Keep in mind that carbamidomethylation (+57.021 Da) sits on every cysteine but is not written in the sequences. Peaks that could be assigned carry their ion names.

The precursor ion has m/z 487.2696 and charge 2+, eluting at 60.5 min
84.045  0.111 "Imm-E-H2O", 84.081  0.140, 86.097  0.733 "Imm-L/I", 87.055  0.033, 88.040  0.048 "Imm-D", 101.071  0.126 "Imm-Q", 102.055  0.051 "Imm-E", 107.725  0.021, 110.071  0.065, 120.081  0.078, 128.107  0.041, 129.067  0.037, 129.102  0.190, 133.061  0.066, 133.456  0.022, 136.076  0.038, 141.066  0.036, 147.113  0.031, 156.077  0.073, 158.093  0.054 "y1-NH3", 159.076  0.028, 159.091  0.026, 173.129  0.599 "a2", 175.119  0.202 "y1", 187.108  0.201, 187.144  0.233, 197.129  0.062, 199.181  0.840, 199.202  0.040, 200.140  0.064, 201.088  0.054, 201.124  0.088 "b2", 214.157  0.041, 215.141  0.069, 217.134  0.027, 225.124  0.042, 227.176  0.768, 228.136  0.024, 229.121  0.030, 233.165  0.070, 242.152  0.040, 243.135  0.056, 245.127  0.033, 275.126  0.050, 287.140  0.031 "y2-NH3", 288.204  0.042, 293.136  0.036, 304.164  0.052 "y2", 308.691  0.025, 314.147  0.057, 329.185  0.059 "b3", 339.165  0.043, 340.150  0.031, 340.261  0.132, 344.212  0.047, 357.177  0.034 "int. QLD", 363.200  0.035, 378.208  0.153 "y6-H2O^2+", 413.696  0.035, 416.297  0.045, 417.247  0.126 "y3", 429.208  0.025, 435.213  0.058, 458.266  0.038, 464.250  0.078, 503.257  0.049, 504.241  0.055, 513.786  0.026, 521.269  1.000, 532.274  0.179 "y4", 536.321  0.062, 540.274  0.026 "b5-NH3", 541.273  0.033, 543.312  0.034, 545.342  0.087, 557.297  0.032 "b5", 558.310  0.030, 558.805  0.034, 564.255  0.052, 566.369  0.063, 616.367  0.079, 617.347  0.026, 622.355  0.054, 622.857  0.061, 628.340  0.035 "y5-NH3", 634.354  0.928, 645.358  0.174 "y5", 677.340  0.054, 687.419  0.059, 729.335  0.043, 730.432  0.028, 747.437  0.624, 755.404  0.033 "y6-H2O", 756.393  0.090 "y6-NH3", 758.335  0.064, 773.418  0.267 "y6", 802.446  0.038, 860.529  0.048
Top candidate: SIQLDLER, probability 0.99
Matched intensity: 29%
Cleavages seen: 6 of 7
Protein match: Inhibitor of nuclear factor kappa-B kinase subunit alpha (CHUK, O15111)
Measured neutral mass: 972.525 Da
Order not shown by the fragments: S1-I2
Likely interfering peptide: NAQLNIELEAAHH (3+, m/z 487.25): y1 156.077, y2 293.136, b3 314.147, y4 435.213, b5 541.273, y5 564.255, y6 677.340

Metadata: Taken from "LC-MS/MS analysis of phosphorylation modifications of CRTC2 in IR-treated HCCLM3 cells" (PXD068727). This sample is of Homo sapiens origin. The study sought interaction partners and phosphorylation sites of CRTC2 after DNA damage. CRTC2 pull-down with Dynabeads from irradiated cells; reduction, alkylation, overnight trypsin digestion; EASY-nLC 1200 C18 nano-LC, 130 min gradient; Orbitrap Eclipse, data-dependent acquisition, MS1 60,000 and MS2 15,000 resolution. Sample details: strain: HCCLM3; material: cells; treatment: ionizing irradiation; extract: CRTC2 pull-down, tryptic digest. The protease used was trypsin. Fragmentation was carried out by HCD, with Orbitrap Eclipse as the instrument.